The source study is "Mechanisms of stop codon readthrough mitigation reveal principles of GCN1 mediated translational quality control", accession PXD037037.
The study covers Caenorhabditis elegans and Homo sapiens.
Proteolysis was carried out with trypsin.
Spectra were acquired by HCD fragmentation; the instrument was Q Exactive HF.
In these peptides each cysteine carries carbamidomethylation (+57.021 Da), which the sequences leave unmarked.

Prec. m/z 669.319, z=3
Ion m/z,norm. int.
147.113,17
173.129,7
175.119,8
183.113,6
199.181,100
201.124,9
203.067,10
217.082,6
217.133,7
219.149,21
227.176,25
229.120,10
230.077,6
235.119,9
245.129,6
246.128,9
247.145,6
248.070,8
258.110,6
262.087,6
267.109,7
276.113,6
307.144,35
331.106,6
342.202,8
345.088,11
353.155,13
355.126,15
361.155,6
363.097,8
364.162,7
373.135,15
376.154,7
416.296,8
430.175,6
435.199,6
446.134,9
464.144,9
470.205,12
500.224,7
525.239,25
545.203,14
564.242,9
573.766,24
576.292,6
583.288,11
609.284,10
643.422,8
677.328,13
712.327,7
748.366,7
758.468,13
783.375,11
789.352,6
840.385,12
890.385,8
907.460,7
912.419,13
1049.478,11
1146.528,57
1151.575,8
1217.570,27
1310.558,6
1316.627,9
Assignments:
147.11 y1
173.13 internal TV-CO
183.11 internal TV-H2O
199.18 a2
201.12 internal TV
203.07 internal DS
227.18 b2
229.12 internal LD
235.12 internal PH
248.07 internal SC
262.09 internal CT
267.11 internal HE
307.14 y2
342.20 b3
345.09 internal DSC-H2O
361.16 internal CTV
363.10 internal DSC
364.16 internal PHE
435.20 internal APHE
464.14 internal DSCT
470.21 y3
525.24 y8^2
564.24 internal PHEAE
573.77 y9^2
583.29 y4
609.28 y10^2
677.33 internal PHEAEL
712.33 y5
783.38 y6
789.35 y13^2
890.39 y15^2
912.42 y7
1049.48 y8
1146.53 y9
1217.57 y10
1316.63 y11
Possible sequences:
1. LLDSCTVAPHEAELYCK (prob. 0.99)
PTMs: only the fixed ones
Elemental formula: C86H136N22O29S2
Share of listed intensity explained: 69%
Source protein: Cysteine-rich protein 1 (mlp-1, H2KZV8)
Residues: 44-60
Protein's organism: Caenorhabditis elegans
Observed mass: 2004.935 Da